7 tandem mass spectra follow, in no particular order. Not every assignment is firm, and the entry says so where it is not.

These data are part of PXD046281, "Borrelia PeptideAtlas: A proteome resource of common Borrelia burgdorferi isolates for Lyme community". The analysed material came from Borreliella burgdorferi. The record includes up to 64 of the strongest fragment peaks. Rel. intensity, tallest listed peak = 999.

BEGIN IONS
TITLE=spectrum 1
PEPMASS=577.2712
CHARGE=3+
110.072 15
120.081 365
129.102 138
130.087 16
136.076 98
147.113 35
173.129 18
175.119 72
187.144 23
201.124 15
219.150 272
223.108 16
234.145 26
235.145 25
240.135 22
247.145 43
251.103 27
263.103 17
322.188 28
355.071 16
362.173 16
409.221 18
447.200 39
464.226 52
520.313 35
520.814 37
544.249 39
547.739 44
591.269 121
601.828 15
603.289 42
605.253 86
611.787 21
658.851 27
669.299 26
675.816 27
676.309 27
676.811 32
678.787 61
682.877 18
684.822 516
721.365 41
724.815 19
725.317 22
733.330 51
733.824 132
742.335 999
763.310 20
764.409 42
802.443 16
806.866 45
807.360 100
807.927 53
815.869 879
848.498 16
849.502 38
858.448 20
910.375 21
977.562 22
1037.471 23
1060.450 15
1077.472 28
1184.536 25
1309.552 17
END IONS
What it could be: no reliable match

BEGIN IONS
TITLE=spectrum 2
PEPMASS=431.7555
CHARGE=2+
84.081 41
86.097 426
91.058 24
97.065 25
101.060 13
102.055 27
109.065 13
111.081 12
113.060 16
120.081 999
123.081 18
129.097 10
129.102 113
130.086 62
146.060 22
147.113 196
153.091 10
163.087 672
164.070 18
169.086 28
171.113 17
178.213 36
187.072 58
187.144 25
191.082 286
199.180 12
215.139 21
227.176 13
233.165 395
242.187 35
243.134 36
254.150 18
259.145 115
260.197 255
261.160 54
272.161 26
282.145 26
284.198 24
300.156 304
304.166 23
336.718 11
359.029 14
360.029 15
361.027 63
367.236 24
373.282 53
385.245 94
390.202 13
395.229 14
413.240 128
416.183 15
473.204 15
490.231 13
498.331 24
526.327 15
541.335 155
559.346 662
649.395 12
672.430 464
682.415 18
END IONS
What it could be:
1) (+42.01)-FIEGLLK at M+1: 0.90
Monoisotopic mass: 860.5008 Da
Assignments:
| m/z | ion |
|---|---|
| 84.081 | immonium K-NH3 |
| 86.097 | immonium L/I |
| 102.055 | immonium E |
| 120.081 | immonium F |
| 129.102 | y1-H2O+ |
| 130.086 | y1-NH3+ |
| 147.113 | y1+ |
| 171.113 | internal-GL |
| 187.072 | internal-EG |
| 199.180 | internal-LL-CO |
| 215.139 | internal-IE-CO |
| 227.176 | internal-LL |
| 242.187 | y2-H2O+ |
| 243.134 | internal-IE |
| 260.197 | y2+ |
| 282.145 | internal-IEG-H2O |
| 284.198 | internal-GLL |
| 300.156 | internal-IEG |
| 336.718 | y6++ |
| 373.282 | y3+ |
| 413.240 | internal-IEGL |
| 541.335 | y5-H2O+ |
| 559.346 | y5+ |
| 672.430 | y6+ |

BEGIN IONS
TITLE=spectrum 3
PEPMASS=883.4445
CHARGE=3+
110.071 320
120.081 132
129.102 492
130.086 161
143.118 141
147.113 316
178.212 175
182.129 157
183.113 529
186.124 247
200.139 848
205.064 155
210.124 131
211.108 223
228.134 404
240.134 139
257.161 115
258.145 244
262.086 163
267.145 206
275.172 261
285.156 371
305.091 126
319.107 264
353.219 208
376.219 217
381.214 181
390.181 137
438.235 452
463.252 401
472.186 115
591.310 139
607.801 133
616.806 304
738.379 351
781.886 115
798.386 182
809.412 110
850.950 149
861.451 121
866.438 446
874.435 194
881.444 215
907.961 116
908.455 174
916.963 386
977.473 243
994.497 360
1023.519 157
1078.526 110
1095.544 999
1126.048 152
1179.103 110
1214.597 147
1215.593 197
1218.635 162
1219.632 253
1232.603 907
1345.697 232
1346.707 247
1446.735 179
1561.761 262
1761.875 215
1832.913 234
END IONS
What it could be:
1) QVGLGM(+15.99)NVASIDTIHTQGAFQSTQK at M+1: 0.98
Monoisotopic mass: 2646.3072 Da
Assignments:
| m/z | ion |
|---|---|
| 110.071 | immonium H |
| 120.081 | immonium F |
| 129.102 | y1-H2O+ |
| 130.086 | y1-NH3+ |
| 147.113 | y1+ |
| 200.139 | a2+ |
| 205.064 | internal-GM(+15.99) |
| 210.124 | b2-H2O+ |
| 211.108 | b2-NH3+ |
| 228.134 | b2+ |
| 257.161 | a3+ |
| 258.145 | y2-NH3+ |
| 262.086 | internal-M(+15.99)N |
| 267.145 | b3-H2O+ |
| 275.172 | y2+ |
| 285.156 | b3+ |
| 319.107 | internal-GM(+15.99)N |
| 376.219 | y3+ |
| 381.214 | b4-NH3+ |
| 438.235 | b5-NH3+ |
| 463.252 | y4+ |
| 591.310 | y5+ |
| 607.801 | y11-H2O++ |
| 616.806 | y11++ |
| 738.379 | y6+ |
| 798.386 | b8-NH3+ |
| 809.412 | y7+ |
| 866.438 | y8+ |
| 881.444 | y16++ |
| 907.961 | y17-H2O++ |
| 908.455 | y17-NH3++ |
| 916.963 | y17++ |
| 977.473 | y9-NH3+ |
| 994.497 | y9+ |
| 1023.519 | y19++ |
| 1078.526 | y10-NH3+ |
| 1095.544 | y10+ |
| 1214.597 | y11-H2O+ |
| 1215.593 | y11-H2O+ isotope |
| 1232.603 | y11+ |
| 1345.697 | y12+ |
| 1346.707 | y12+ isotope |
| 1446.735 | y13+ |
| 1561.761 | y14+ |
| 1761.875 | y16+ |
| 1832.913 | y17+ |

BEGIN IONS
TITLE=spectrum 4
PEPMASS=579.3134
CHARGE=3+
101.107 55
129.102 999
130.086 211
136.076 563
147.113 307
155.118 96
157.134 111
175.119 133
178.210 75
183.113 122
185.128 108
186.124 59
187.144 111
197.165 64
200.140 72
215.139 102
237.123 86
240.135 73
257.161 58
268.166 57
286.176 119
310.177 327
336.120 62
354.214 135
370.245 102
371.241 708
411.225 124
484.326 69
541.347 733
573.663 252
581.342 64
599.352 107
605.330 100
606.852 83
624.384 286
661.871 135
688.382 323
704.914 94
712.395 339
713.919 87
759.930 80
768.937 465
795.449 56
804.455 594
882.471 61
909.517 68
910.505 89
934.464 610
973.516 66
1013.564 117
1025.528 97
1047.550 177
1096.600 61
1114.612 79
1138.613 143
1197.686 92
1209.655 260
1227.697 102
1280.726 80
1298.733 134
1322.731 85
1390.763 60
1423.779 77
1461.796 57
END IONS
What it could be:
1) KQIQTYGDIM(+15.99)GIPVR at M+1: 0.99
Monoisotopic mass: 1733.9134 Da
Assignments:
| m/z | ion |
|---|---|
| 101.107 | a1+ |
| 136.076 | immonium Y |
| 175.119 | y1+ |
| 186.124 | y3++ |
| 240.135 | b2-NH3+ |
| 257.161 | b2+ |
| 268.166 | internal-GIP |
| 336.120 | internal-YGD |
| 354.214 | y3-NH3+ |
| 370.245 | b3+ |
| 371.241 | y3+ |
| 484.326 | y4+ |
| 541.347 | y5+ |
| 581.342 | b5-H2O+ |
| 599.352 | b5+ |
| 624.384 | y6-CH4SO+ |
| 688.382 | y6+ |
| 909.517 | y9-CH4SO+ |
| 934.464 | b8+ |
| 973.516 | y9+ |
| 1047.550 | b9+ |

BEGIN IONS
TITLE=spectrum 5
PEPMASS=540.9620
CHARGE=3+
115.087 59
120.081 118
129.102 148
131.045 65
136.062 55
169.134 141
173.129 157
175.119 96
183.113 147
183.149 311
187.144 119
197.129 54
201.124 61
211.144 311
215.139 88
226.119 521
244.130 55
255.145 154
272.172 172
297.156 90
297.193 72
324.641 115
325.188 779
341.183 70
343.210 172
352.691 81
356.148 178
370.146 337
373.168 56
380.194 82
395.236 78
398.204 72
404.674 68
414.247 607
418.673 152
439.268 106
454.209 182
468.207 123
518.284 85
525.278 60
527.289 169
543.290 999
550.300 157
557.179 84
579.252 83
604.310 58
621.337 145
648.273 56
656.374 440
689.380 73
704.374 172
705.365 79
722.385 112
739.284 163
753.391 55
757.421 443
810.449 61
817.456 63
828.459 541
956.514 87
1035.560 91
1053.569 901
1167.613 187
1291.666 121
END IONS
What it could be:
1) (+42.01)-SLPLNPQATIEAAPR at M+1: 0.95
Monoisotopic mass: 1618.8679 Da
Assignments:
| m/z | ion |
|---|---|
| 175.119 | y1+ |
| 183.149 | internal-LP-CO |
| 211.144 | internal-LP |
| 215.139 | a2+ |
| 226.119 | internal-PQ |
| 255.145 | y2-NH3+ |
| 272.172 | y2+ |
| 297.156 | internal-PQA |
| 325.188 | internal-PLN |
| 343.210 | y3+ |
| 398.204 | internal-PQAT |
| 414.247 | y4+ |
| 518.284 | y10-H2O++ |
| 525.278 | y5-H2O+ |
| 527.289 | y10++ |
| 543.290 | y5+ |
| 550.300 | internal-PLNPQ |
| 621.337 | internal-PLNPQA |
| 656.374 | y6+ |
| 689.380 | y13++ |
| 757.421 | y7+ |
| 810.449 | y8-H2O+ |
| 828.459 | y8+ |
| 956.514 | y9+ |
| 1035.560 | y10-H2O+ |
| 1053.569 | y10+ |
| 1167.613 | y11+ |

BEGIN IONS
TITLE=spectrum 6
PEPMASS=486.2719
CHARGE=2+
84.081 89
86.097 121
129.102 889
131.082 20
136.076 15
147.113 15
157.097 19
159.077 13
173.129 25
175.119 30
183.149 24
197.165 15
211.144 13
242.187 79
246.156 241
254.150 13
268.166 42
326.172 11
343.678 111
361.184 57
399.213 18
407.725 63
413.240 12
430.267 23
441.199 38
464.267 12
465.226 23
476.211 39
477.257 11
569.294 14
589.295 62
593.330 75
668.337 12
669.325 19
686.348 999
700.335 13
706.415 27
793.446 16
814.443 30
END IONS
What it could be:
1) (+42.01)-IKPLDDAR at M+2: 0.90
Monoisotopic mass: 968.5291 Da
Assignments:
| m/z | ion |
|---|---|
| 84.081 | immonium K-NH3 |
| 86.097 | immonium L/I |
| 175.119 | y1+ |
| 183.149 | internal-PL-CO |
| 211.144 | internal-PL |
| 246.156 | y2+ |
| 326.172 | internal-PLD |
| 343.678 | y6++ |
| 361.184 | y3+ |
| 399.213 | y7-NH3++ |
| 407.725 | y7++ |
| 441.199 | internal-PLDD |
| 476.211 | y4+ |
| 589.295 | y5+ |
| 668.337 | y6-H2O+ |
| 669.325 | y6-NH3+ |
| 686.348 | y6+ |
| 814.443 | y7+ |

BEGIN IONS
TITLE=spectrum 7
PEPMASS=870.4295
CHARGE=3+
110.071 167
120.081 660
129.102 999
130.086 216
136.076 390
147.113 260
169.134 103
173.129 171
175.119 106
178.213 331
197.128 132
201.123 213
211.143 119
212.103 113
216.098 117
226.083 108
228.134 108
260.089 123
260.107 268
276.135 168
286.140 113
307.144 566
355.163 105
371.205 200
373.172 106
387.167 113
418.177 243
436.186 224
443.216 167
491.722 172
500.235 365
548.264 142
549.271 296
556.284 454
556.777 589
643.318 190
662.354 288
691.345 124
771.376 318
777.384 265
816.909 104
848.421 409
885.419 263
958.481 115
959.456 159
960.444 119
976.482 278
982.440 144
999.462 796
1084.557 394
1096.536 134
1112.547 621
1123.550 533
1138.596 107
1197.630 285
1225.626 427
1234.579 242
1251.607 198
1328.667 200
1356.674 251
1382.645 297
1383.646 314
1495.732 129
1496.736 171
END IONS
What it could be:
1) RVDGGASQNNLLMQFQADLLEC(+57.02)K at M+2: 0.99
Monoisotopic mass: 2606.2581 Da
Assignments:
| m/z | ion |
|---|---|
| 120.081 | b2-NH3++ |
| 129.102 | y1-H2O+ |
| 130.086 | y1-NH3+ |
| 147.113 | y1+ |
| 216.098 | internal-SQ |
| 228.134 | internal-NL |
| 260.107 | internal-MQ |
| 276.135 | internal-QF |
| 307.144 | y2+ |
| 371.205 | b3+ |
| 418.177 | y3-H2O+ |
| 436.186 | y3+ |
| 443.216 | b9++ |
| 491.722 | b10-NH3++ |
| 500.235 | b10++ |
| 548.264 | b11-NH3++ |
| 549.271 | y4+ |
| 556.284 | b6+ |
| 556.777 | b11++ |
| 643.318 | b7+ |
| 662.354 | y5+ |
| 771.376 | b8+ |
| 777.384 | y6+ |
| 848.421 | y7+ |
| 885.419 | b9+ |
| 959.456 | y8-NH3+ |
| 960.444 | y8-NH3+ isotope |
| 976.482 | y8+ |
| 982.440 | b10-NH3+ |
| 999.462 | b10+ |
| 1084.557 | a11+ |
| 1112.547 | b11+ |
| 1123.550 | y9+ |
| 1197.630 | a12+ |
| 1225.626 | b12+ |
| 1234.579 | y10-NH3+ |
| 1251.607 | y10+ |
| 1328.667 | a13+ |
| 1356.674 | b13+ |
| 1382.645 | y11+ |
| 1383.646 | y11+ isotope |
| 1495.732 | y12+ |
| 1496.736 | y12+ isotope |